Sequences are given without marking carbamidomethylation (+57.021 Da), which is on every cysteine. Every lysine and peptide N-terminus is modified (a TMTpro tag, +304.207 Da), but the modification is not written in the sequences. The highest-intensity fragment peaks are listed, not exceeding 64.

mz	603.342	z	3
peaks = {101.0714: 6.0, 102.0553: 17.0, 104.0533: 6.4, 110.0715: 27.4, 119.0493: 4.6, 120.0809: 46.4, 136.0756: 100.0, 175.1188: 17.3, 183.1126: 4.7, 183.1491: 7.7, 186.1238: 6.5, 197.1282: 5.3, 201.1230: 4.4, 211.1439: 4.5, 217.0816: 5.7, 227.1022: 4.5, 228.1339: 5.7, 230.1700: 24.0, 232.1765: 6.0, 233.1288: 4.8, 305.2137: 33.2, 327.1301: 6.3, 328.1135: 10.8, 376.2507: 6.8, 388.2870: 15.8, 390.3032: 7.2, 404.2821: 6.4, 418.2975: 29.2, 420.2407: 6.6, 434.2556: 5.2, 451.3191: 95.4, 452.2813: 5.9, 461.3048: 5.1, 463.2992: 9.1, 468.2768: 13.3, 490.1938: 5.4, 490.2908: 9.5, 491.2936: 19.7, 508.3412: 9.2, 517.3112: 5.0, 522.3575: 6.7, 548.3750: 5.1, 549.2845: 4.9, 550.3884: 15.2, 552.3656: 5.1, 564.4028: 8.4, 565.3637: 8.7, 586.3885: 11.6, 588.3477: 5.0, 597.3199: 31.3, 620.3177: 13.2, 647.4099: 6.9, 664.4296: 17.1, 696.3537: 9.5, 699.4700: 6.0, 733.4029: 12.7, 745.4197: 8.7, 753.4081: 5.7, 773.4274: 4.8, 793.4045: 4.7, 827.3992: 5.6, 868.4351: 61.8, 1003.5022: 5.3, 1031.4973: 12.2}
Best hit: YEVGDYLNVK
Conf.: 0.99
Modified residues: only the fixed ones
Chemical formula: C71[13C]14H132N14[15N]4O24
Share of listed intensity explained: 47%
Bond coverage: 8 of 9
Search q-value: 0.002
Observed mass: 1807.004 Da
Order taken from the database: V3-G4
What each peak is: immonium E 102.0553, immonium Y 136.0756, internal-LN 228.1339, intact tag 305.2137, y1+ 451.3191, b1+ 468.2768, y2+ 550.3884, b2+ 597.3199, y3-NH3+ 647.4099, y3+ 664.4296, b4+ 753.4081, b5+ 868.4351, a6+ 1003.5022, b6+ 1031.4973

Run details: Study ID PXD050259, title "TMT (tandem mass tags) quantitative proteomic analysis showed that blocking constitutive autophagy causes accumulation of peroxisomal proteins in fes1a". The biological material was derived from Arabidopsis thaliana. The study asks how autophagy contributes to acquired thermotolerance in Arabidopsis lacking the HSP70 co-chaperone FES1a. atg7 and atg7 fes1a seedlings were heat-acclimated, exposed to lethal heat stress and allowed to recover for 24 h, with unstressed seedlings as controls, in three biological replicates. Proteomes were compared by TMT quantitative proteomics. Sample conditions: material: seedlings; medium: MS solid medium. Digestion enzyme: trypsin. Data were collected with HCD fragmentation on Q Exactive HF.